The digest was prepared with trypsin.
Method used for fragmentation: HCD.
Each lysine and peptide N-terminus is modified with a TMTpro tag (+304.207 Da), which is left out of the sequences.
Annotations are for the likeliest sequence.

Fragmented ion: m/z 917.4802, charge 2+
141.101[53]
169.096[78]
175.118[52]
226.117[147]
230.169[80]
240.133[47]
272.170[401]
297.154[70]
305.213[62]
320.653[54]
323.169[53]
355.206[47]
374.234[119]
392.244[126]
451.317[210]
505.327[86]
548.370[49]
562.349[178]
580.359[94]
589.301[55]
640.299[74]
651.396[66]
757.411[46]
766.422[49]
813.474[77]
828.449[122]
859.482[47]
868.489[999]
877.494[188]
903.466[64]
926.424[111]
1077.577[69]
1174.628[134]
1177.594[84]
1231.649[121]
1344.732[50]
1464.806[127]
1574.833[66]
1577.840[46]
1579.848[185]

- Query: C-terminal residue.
  Residue: arginine (R).

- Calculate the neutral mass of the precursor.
  Multiplying (m/z − 1.00728) by 2 gives a neutral mass of 1832.946 Da.

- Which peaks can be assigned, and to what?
  175.118 [y1 +R], 272.170 [y2 +P], 392.244 [b1 +S], 505.327 [b2 +L], 562.349 [b3 +G], 813.474 [b6 +PPG], 355.206 [y3-H3PO4], 1077.577 [y10-H3PO4], 1174.628 [y11-H3PO4], 1231.649 [y12-H3PO4], 1344.732 [y13-H3PO4], 1464.806 [b12-H3PO4], 868.489 [precursor-H3PO4(2+)], 305.213 [whole tag]

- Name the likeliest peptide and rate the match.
  SLGPPGPPFNIT[Phospho]PR
Match probability: 0.99

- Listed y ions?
  y1 and y2.

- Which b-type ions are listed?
  b1, b2, b3 and b6.